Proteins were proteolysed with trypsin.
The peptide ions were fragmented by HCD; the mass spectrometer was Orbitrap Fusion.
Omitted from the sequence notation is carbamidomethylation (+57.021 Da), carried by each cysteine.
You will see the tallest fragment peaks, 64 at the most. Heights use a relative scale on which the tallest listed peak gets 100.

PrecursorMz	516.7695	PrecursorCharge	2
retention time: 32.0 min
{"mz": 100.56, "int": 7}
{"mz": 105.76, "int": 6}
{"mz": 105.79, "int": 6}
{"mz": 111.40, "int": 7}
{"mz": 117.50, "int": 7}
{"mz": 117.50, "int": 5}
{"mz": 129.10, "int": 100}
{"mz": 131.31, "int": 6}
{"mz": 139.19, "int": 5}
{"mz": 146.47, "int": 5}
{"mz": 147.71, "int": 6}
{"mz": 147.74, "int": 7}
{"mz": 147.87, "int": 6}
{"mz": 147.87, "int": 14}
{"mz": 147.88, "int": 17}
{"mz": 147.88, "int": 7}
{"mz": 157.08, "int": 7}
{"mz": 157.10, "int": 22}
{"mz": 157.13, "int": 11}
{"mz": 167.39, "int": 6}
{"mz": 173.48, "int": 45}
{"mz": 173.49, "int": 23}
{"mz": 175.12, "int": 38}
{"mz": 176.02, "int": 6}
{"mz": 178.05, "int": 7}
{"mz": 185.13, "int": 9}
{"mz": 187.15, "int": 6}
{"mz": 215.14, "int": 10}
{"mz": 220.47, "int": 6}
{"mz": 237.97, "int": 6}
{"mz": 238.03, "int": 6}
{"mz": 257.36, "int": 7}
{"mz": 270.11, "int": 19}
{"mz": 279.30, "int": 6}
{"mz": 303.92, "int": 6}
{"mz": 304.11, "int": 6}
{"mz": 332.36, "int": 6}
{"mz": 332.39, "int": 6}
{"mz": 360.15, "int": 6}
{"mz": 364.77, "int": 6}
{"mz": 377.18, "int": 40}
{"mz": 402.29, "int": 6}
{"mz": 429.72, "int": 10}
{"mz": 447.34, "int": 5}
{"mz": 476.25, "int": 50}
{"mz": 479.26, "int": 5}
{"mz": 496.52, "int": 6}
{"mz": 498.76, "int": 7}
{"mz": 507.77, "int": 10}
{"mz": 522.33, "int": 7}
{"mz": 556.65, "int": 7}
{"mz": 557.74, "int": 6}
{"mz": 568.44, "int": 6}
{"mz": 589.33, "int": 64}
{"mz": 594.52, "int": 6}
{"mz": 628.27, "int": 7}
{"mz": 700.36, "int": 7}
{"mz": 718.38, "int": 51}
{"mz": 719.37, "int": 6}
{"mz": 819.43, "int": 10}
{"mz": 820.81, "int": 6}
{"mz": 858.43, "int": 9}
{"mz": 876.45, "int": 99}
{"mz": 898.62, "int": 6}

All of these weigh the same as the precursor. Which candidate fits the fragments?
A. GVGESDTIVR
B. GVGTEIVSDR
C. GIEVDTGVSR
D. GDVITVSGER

Select B (GVGTEIVSDR).

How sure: firm
Explained peaks:
* 129.10 = a2
* 157.10 = b2
* 175.12 = y1
* 360.15 = y3-NH3
* 377.18 = y3
* 429.72 = y8-H2O++
* 476.25 = y4
* 479.26 = y9-H2O++
* 507.77 = prec-H2O++
* 589.33 = y5
* 700.36 = y6-H2O
* 718.38 = y6
* 819.43 = y7
* 876.45 = y8